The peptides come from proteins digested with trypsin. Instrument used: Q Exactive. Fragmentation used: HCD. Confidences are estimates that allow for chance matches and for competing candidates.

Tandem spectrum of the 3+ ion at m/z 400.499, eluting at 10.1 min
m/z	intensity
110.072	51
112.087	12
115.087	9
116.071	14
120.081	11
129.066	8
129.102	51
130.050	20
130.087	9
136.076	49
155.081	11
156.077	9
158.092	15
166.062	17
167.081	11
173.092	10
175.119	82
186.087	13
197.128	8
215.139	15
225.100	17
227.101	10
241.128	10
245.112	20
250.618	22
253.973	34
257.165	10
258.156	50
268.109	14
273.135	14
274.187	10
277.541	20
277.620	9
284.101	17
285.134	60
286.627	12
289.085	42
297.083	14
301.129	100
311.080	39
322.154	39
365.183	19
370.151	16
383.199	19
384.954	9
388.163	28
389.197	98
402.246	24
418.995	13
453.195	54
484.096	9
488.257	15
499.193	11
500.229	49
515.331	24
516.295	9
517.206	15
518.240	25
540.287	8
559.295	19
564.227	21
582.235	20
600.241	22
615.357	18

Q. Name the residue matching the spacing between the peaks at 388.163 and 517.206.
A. The separation is 129.043, consistent with glutamate (E) at residue mass 129.043.

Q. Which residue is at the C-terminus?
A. Arginine (R)

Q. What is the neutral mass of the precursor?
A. From (m/z − 1.00728) × 3 we get 1198.475 Da.

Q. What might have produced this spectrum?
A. YHSETEMM[Oxidation]R (confidence 90%); YHSETEM[Oxidation]MR (confidence 5%)
The doubt is over which residue is modified.

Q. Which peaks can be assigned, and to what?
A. 110.072 is imm(H), 112.087 is imm(R-NH3), 136.076 is imm(Y), 158.092 is y1-NH3, 175.119 is y1, 227.101 is y3²⁺, 258.156 is y2-CH4SO, 273.135 is a2, 301.129 is b2, 322.154 is y2, 370.151 is b3-H2O, 388.163 is b3, 389.197 is y3-CH4SO, 453.195 is y3, 499.193 is b4-H2O, 517.206 is b4, 518.240 is y4-CH4SO, 564.227 is y4-H2O, 582.235 is y4, 600.241 is b5-H2O

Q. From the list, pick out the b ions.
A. b2, b3 and b4.

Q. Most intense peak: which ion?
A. The signal at m/z 301.129 corresponds to b2, namely the first 2 residues (YH), charge 1+.

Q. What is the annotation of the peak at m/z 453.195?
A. Ion y3 is the peak at m/z 453.195: the last 3 residues (MMR), charge 1+.